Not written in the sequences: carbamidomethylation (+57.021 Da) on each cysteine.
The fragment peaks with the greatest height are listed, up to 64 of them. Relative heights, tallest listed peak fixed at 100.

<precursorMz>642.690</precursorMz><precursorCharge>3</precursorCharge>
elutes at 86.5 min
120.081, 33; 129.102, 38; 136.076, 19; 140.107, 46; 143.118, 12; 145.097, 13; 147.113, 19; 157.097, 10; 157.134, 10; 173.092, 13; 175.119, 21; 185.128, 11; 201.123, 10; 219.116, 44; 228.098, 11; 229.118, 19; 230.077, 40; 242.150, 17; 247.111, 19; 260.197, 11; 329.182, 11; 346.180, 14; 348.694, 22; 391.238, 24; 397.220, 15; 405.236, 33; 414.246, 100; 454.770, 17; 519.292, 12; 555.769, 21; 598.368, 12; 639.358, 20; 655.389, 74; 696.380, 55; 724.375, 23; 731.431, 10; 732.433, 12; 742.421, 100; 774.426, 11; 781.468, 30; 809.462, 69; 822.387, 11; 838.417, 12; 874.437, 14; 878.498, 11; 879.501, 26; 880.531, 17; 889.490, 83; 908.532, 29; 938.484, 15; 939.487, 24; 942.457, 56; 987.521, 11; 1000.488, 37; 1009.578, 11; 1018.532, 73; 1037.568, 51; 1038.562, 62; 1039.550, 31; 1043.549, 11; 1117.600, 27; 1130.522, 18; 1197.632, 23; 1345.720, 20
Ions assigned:
| m/z | ion |
|---|---|
| 175.119 | y1 |
| 414.246 | y4 |
| 598.368 | y5 |
| 655.389 | y6 |
| 742.421 | y7 |
| 889.490 | y8 |
| 1018.532 | y9 |
| 1117.600 | y10 |
| 639.358 | b6 |
| 696.380 | b7 |
| 348.694 | b7++ |
| 809.462 | b8 |
| 405.236 | b8++ |
| 908.532 | b9 |
| 454.770 | b9++ |
| 1037.568 | b10 |
| 519.292 | b10++ |
| 397.220 | y4-NH3 |
| 219.116 | b5-H2O++ |
| 781.468 | a8 |
| 1009.578 | a10 |
| 201.123 | internal-VE-CO |
| 229.118 | internal-VE |
| 242.150 | internal-GK[Propionyl] |
| 329.182 | internal-SGK[Propionyl] |
| 120.081 | F immonium |
Peptide: GRPSGK[Propionyl]GIVEFSGK[Propionyl]PAAR 90%
Calculated monoisotopic mass: 1925.0483 Da; Matched intensity: 56%; Cleavages seen: 10 of 17; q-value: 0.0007; Measured neutral mass: 1925.048 Da; Order not shown by the fragments: G1-K6, P15-A17

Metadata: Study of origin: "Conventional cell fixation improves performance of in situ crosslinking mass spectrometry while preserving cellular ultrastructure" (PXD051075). The study's record names Escherichia coli and Homo sapiens. The sample: strain: A549; material: cells; treatment: no fixation; dose: 1 mM labeling reagent; time: 30 min labeling; medium: Ham's F-12K with 10% FBS. The protein sample was treated with trypsin for digestion. MS2 spectra: HCD, acquired on Orbitrap Eclipse.